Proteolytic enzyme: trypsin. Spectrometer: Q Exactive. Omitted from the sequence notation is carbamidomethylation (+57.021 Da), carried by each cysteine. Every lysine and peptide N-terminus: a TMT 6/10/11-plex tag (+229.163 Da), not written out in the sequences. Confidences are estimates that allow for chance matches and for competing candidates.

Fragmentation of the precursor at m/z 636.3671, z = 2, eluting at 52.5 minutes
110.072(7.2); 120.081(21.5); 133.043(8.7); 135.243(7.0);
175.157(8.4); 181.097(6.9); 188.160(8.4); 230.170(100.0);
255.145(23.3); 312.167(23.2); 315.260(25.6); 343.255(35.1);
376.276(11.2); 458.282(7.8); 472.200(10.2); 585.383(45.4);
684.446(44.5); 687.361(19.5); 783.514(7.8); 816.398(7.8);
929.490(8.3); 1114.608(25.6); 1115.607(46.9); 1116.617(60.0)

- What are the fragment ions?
  y6: 687.361
y7 +E: 816.398
y8 +L: 929.490
b1 +L: 343.255
b3 +LE: 585.383
b4 +V: 684.446
b5 +V: 783.514
y2-NH3: 255.145
y3-NH3: 312.167
y4-NH3: 472.200
a1: 315.260
imm(C(cam)): 133.043
cleaved tag: 230.170

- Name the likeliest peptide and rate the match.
  LLEVVCGPR
Reliability: 0.99

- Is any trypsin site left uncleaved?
  No missed cleavages.